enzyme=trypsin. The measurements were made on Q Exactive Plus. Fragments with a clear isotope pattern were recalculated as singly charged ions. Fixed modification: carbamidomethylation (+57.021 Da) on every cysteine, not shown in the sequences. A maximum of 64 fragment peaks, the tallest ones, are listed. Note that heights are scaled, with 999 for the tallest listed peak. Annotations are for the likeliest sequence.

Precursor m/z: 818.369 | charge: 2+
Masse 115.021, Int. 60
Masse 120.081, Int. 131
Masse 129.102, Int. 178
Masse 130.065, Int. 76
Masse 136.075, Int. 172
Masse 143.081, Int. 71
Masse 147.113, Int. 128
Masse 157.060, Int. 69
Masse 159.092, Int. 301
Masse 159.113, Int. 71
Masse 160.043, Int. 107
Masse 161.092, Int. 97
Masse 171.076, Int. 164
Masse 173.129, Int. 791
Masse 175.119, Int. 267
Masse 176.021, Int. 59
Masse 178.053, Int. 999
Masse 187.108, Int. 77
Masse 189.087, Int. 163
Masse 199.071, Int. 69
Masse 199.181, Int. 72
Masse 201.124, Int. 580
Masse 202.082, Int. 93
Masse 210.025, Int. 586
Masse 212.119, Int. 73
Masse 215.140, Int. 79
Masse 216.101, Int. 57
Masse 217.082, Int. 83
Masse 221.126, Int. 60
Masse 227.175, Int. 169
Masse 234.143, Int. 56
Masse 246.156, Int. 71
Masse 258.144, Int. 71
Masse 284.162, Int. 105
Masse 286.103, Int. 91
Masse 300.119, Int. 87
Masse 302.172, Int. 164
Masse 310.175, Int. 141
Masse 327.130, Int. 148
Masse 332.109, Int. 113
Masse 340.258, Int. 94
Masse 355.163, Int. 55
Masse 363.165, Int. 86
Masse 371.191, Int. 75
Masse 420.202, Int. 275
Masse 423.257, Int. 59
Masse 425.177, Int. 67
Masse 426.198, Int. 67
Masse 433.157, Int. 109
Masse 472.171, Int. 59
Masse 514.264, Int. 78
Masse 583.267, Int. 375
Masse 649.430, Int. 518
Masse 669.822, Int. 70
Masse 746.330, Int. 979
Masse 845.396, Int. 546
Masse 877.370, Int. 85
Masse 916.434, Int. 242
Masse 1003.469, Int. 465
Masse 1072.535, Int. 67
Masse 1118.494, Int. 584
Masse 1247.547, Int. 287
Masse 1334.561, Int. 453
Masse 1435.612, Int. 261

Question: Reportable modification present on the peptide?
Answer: No, none.

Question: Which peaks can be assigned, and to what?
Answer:
  175.119 y1 +R
  583.267 y4 +FCT
  746.330 y5 +Y
  845.396 y6 +V
  916.434 y7 +A
  1003.469 y8 +S
  1118.494 y9 +D
  1247.547 y10 +E
  1334.561 y11 +S
  1435.612 y12 +T
  201.124 b2 +SL
  302.172 b3 +T
  284.162 b3-H2O
  371.191 b4-H2O
  173.129 a2
  161.092 int(TS-CO)
  171.076 int(TS-H2O)
  189.087 int(TS)
  199.071 int(SE-H2O)
  215.140 int(LT)
  217.082 int(SE)
  258.144 int(SAV)
  332.109 int(SED)
  433.157 int(TSED)
  120.081 imm. F
  136.075 imm. Y

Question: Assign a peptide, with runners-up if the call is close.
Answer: SLTSEDSAVYFCTR, probability 99%

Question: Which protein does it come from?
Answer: CC49 Fab (A0N1R6), residues 104 to 117 (not unique: other genes encoding it, 3).